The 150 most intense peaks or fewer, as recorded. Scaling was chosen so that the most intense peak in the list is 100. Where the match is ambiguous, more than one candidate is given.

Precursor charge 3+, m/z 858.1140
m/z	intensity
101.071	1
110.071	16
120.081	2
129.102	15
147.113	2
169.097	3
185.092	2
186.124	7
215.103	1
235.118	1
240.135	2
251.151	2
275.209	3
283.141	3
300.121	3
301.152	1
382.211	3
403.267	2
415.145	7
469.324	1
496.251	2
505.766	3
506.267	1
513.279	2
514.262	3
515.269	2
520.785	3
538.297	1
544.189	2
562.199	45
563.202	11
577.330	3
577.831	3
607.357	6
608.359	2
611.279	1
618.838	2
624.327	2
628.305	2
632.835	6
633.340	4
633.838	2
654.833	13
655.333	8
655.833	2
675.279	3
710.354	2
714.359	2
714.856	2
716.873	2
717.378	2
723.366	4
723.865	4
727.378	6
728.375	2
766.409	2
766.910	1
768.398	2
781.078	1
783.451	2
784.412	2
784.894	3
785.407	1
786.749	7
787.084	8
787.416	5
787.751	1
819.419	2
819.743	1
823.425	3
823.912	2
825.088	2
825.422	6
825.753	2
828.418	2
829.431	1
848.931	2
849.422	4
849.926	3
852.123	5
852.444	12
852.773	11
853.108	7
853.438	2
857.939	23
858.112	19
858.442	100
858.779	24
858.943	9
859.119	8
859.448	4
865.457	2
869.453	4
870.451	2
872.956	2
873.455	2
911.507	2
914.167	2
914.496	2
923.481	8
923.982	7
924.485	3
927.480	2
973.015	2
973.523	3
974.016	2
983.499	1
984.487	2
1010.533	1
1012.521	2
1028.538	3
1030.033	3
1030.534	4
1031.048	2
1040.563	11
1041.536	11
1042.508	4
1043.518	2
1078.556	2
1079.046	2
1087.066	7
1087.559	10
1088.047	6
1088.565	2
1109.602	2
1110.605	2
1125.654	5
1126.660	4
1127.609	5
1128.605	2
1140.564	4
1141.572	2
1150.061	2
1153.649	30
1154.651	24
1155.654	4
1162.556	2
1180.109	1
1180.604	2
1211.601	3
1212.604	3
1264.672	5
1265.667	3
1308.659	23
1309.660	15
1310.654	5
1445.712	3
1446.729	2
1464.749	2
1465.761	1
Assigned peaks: 101.07 [immonium Q], 110.07 [immonium H], 120.08 [immonium F], 129.10 [y1-H2O], 147.11 [y1], 169.10 [PA internal], 186.12 [GK internal], 215.10 [b2], 235.12 [HP internal], 275.21 [y2], 301.15 [DGK internal], 382.21 [b4-H2O], 403.27 [y3], 496.25 [b5-H2O], 505.77 [b10-H2O^2+], 506.27 [b10-H2O^2+ isotope], 514.26 [b5], 515.27 [b5 isotope], 607.36 [y5], 608.36 [y5 isotope], 611.28 [b6-NH3], 624.33 [b12-NH3^2+], 628.31 [b6], 632.84 [b12^2+], 633.34 [b12^2+ isotope], 633.84 [b12^2+ 2nd isotope], 654.83 [y12^2+], 655.33 [y12^2+ isotope], 655.83 [y12^2+ 2nd isotope], 710.35 [b7-NH3], 714.36 [y13-H2O^2+], 714.86 [y13-H2O^2+ isotope], 716.87 [b14^2+], 717.38 [b14^2+ isotope], 723.37 [y13^2+], 723.87 [y13^2+ isotope], 727.38 [b7], 728.38 [b7 isotope], 766.41 [b15^2+], 766.91 [b15^2+ isotope], 786.75 [y22^3+], 787.08 [y22^3+ isotope], 787.42 [y22^3+ 2nd isotope], 787.75 [y22^3+ 3rd isotope], 823.43 [y15^2+], 825.09 [y23^3+], 825.42 [y23^3+ isotope], 825.75 [y23^3+ 2nd isotope], 828.42 [b8], 852.12 [precursor-H2O^3+], 852.44 [b17^2+], 858.11 [precursor^3+], 869.45 [y7], 870.45 [y7 isotope], 872.96 [y16^2+], 873.46 [y16^2+ isotope], 923.48 [y17^2+], 923.98 [y17^2+ isotope], 924.49 [y17^2+ 2nd isotope], 927.48 [b9], 973.02 [y18^2+], 973.52 [y18^2+ isotope], 974.02 [y18^2+ 2nd isotope], 983.50 [b19^2+], 984.49 [y8], 1010.53 [b10-H2O], 1028.54 [b10], 1030.03 [y19^2+], 1030.53 [y19^2+ isotope], 1078.56 [y20-NH3^2+], 1087.07 [y20^2+], 1087.56 [y20^2+ isotope], 1109.60 [b11-H2O], 1110.61 [b11-H2O isotope], 1127.61 [b11], 1128.61 [b11 isotope], 1140.56 [y10], 1141.57 [y10 isotope], 1211.60 [y11], 1212.60 [y11 isotope], 1264.67 [b12], 1265.67 [b12 isotope], 1308.66 [y12], 1309.66 [y12 isotope], 1310.65 [y12 2nd isotope], 1445.71 [y13]
ID: VDGKNNVTVTVHPAVGDFDGFQKK
Posterior probability: 99%
Alternatives: none in contention
Modified residues: none; Chemical formula: C114H178N32O36; Theoretical neutral mass: 2571.3082 Da; Mass error: +4.7 ppm; Bond coverage: 20 of 23; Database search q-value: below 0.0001; Taxon: Akkermansia muciniphila; Residues the ladder does not order: G3-K4, F18-D19, G20-F21

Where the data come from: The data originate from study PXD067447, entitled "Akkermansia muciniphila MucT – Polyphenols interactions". Origin (species): Akkermansia muciniphila ATCC BAA-835. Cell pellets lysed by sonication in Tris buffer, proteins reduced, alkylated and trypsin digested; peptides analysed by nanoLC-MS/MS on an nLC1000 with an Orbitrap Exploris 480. Experimental condition: strain: MucT (ATCC BAA-835); material: cells; medium: basal medium; treatment: vehicle control; time: 21 h. enzyme=trypsin. Fragment spectra were generated by HCD and measured on Orbitrap Exploris 480.